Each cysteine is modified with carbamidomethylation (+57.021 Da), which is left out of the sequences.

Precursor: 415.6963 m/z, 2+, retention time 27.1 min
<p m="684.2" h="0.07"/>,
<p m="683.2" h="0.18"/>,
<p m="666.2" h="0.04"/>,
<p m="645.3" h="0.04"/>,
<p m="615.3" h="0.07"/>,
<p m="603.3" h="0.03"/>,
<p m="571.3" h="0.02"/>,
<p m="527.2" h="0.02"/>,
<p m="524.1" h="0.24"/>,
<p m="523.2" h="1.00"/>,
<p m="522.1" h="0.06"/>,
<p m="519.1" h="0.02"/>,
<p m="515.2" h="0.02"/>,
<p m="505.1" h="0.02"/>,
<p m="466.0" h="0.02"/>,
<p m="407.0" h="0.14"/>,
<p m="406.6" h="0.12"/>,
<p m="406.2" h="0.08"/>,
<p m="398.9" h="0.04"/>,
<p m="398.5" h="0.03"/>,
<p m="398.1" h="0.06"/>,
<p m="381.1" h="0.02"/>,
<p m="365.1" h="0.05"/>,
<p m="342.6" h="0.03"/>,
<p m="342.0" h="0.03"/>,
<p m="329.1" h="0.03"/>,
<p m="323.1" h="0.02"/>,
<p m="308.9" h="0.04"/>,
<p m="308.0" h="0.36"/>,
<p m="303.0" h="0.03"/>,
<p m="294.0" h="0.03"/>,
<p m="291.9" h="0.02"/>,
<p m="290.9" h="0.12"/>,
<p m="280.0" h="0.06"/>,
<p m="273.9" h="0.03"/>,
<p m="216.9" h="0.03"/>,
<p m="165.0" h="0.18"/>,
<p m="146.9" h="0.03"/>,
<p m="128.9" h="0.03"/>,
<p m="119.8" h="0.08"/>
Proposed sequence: FCGTAFK - confident, 99%
Molecular formula: C38H55N9O10S; Calculated mass: 829.3793 Da; Matched intensity: 60%; Cleavages seen: 5 of 6; Neutral mass: 829.378 Da
What each peak is: 280.0: a2, 294.0: y2, 308.0: b2, 406.6: precursor-H2O(2+), 466.0: b4, 505.1: y5-H2O, 519.1: b5-H2O, 523.2: y5, 524.1: y5 13C, 683.2: y6, 684.2: b6

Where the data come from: The sample analysed here came from Rhizobium cf. leguminosarum. Experimental condition: material: whole cell lysate; treatment: sulfoquinovose. The protease here was trypsin. Spectra from LTQ Orbitrap Elite, fragmentation method CID. Fragment tolerance: 0.5 m/z.